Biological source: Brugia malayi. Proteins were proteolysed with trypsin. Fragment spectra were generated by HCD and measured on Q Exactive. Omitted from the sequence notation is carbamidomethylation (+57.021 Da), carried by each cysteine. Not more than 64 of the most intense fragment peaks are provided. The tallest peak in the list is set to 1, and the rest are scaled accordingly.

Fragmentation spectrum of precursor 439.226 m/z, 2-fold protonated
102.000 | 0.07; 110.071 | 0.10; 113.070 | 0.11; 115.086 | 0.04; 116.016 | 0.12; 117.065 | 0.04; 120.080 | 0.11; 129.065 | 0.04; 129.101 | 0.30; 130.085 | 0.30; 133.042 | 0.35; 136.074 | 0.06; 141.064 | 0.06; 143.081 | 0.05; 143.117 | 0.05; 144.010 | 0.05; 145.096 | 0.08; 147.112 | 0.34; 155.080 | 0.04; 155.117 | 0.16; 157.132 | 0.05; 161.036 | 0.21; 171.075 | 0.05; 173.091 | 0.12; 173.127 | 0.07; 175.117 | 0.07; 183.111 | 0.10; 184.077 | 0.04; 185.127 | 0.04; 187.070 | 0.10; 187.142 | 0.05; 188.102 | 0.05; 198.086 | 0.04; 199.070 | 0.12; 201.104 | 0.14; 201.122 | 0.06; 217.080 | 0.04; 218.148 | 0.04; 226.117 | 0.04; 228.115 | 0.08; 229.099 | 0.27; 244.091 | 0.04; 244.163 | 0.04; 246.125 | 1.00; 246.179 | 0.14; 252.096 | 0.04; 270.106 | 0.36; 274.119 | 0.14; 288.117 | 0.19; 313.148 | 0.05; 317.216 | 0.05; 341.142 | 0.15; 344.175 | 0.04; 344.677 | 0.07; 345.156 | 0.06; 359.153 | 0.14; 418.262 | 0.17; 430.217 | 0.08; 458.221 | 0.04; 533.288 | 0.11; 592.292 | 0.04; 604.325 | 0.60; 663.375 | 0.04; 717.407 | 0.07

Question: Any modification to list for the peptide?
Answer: Negative.

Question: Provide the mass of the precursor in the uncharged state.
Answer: Neutral mass: 876.437 Da; formula: (m/z − 1.00728) × 2.

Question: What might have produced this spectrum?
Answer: CLADTAVK (confidence 0.99)

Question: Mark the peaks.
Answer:
  129.10 y1-18
  130.09 y1-17
  133.04 a1
  145.10 int TA-28
  147.11 y1
  155.08 int TA-18
  157.13 int LA-28
  173.09 int TA
  185.13 int LA
  187.07 int AD
  199.07 int DT-18
  201.12 y4-17^2
  217.08 int DT
  246.13 a2
  246.18 y2
  270.11 int ADT-18
  274.12 b2
  288.12 int ADT
  317.22 y3
  345.16 b3
  359.15 int ADTA
  418.26 y4
  430.22 parent-18^2
  533.29 y5
  604.33 y6
  717.41 y7

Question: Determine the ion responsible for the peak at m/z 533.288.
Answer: What appears at m/z 533.288 is y5, namely the last 5 residues (DTAVK), charge 1+.

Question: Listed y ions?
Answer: y1, y2, y3, y4, y5, y6 and y7.

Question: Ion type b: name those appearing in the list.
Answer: b2 and b3.